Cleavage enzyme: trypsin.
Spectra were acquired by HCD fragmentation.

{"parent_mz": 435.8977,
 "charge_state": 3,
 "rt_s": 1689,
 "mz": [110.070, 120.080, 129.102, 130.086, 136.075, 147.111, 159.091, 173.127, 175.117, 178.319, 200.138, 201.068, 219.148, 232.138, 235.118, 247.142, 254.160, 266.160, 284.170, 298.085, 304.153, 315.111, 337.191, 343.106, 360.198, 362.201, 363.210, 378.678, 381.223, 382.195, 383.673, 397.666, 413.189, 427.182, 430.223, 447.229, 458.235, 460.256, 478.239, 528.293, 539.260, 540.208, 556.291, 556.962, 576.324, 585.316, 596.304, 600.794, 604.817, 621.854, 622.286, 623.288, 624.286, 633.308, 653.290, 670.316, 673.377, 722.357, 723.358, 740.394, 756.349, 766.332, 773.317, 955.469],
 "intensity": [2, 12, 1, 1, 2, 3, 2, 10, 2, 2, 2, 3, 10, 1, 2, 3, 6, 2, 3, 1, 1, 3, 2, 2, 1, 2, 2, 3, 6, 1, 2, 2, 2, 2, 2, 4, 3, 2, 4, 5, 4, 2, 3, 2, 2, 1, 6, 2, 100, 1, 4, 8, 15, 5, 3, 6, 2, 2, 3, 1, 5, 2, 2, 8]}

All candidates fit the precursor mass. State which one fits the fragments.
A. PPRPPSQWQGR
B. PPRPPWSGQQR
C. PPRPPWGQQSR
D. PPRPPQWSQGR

Final answer: D, PPRPPQWSQGR. Matched b and y ion counts: 7 for A, 5 for B, 5 for C and 11 for D.

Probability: 0.99
Ions assigned: 175.12 [y1] | 232.14 [y2] | 360.20 [y3] | 447.23 [y4] | 633.31 [y5] | 955.47 [y8] | 478.24 [y8 2+] | 556.29 [y9 2+] | 604.82 [y10 2+] | 673.38 [b6] | 337.19 [b6 2+] | 596.30 [y10-NH3 2+] | 528.29 [b5-NH3] | 430.22 [parent-NH3 3+] | 254.16 [int(PR)] | 576.32 [int(PRPPQ)] | 159.09 [W immonium]